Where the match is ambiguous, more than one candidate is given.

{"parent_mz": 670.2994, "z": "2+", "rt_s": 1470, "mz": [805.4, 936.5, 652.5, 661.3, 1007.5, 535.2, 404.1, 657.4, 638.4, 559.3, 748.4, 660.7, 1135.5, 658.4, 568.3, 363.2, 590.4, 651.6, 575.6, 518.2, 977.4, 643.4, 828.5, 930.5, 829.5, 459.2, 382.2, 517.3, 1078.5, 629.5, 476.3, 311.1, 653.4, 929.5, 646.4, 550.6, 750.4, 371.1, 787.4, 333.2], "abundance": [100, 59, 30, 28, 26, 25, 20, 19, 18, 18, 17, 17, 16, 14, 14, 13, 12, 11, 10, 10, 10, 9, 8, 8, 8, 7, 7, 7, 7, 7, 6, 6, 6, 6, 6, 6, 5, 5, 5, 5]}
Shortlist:
1. GM[Oxidation]QAMGSANLTDK (confident, 99%)
Formula: C52H90N16O21S2 | Precursor error: -4.9 ppm | Measured neutral mass: 1338.584 Da
Explained peaks:
b(3)	333.2
y(3)	363.2
b(4)	404.1
y(4)-NH3	459.2
y(4)	476.3
b(5)-H2O	517.3
b(5)-NH3	518.2
b(5)	535.2
y(11)-H2O 2+	559.3
y(11) 2+	568.3
y(5)	590.4
y(6)-H2O	643.4
y(7)	748.4
b(8)	750.4
y(8)-H2O	787.4
y(8)	805.4
y(9)	936.5
b(10)	977.4
y(10)	1007.5
b(11)	1078.5
y(11)	1135.5

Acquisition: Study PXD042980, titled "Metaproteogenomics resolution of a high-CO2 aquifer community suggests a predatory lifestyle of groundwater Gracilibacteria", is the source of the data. Sample details: organism: groundwater microbial community; material: filtered groundwater biomass; setting: high-CO2 cold-water geyser groundwater; extract: SDS protein extract, in-gel tryptic digest. Digested with trypsin. Instrument = LTQ Orbitrap Elite; fragmentation = CID. Fragment tolerance: 0.5 m/z.